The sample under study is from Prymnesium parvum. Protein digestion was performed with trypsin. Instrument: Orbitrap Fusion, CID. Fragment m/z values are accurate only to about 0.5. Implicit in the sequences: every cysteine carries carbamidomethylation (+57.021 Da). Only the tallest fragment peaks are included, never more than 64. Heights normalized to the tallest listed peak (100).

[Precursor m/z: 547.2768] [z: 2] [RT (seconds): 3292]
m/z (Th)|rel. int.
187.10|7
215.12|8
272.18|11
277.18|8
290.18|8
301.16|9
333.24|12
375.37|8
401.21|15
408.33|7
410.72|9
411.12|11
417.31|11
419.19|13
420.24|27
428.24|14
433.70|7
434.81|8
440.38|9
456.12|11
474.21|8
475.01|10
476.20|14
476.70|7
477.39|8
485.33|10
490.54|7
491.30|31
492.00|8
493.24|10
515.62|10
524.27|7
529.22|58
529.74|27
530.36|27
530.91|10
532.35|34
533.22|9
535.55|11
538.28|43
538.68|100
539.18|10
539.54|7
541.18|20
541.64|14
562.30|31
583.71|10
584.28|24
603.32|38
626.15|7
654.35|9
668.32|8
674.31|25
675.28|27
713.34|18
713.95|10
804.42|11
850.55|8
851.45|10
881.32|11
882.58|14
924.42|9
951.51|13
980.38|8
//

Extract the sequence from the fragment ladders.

With m/z 547.2768 and charge 2+, the precursor has a neutral mass of 1092.539 Da.

y-ion series, C-terminus onward, starting at 19.018 (water plus a proton):
y ion 333.24: +314.22 = a gap that may be K/Q + W (this step gives no order)
y ion 420.24: +87.00 = S
y ion 491.30: +71.06 = A
y ion 562.30: +71.00 = A
y ion 675.28: +112.98 = L/I
y ion 804.42: +129.14 = E
y ion 951.51: +147.09 = F
MH+ - last y ion: 142.04 = a mass that would fit A + A

b series, read from the N-terminus, starting from a proton (1.007):
b ion 290.18: +289.17 = a gap that may be C(+57.02) + E (this step gives no order)
b ion 419.19: +129.01 = E
b ion 532.35: +113.16 = L/I
b ion 603.32: +70.97 = A
b ion 674.31: +70.99 = A

From these steps alone: [142.04]FELAAS[314.22]. Each L may be isoleucine.

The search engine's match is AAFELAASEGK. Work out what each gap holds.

AA weighs 142.074, for the gap of 142.04.
EGK weighs 314.159, for the gap of 314.22.
The peptide's calculated mass is 1092.545 Da.

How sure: 99%
Peak assignments: prec-H2O++ = 538.68; b6 = 603.32; b5 = 532.35; y5 = 491.30; y6 = 562.30; y4 = 420.24; y7 = 675.28; b7 = 674.31; b4-H2O = 401.21; b4 = 419.19; y9 = 951.51; y3 = 333.24; b3-H2O = 272.18; y8 = 804.42; b5 iso1 = 533.22; b3 = 290.18; y5-NH3 = 474.21; y2-NH3 = 187.10